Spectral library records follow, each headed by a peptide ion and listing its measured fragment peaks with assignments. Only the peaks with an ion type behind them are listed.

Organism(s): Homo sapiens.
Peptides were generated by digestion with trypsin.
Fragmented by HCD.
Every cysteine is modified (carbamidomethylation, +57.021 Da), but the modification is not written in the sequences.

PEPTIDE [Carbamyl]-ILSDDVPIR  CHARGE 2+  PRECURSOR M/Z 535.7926
183.149, 3 "PI-28 internal"
201.123, 4 "LS internal"
211.144, 3 "PI internal"
270.180, 16 "b2"
318.092, 3 "SDD internal"
368.228, 10 "y3-17"
385.255, 31 "y3"
431.176, 6 "LSDD internal"
484.323, 45 "y4"
599.350, 24 "y5"
714.376, 22 "y6"
783.391, 4 "b7"
801.407, 100 "y7"
914.492, 57 "y8"
Assignment confidence: 99%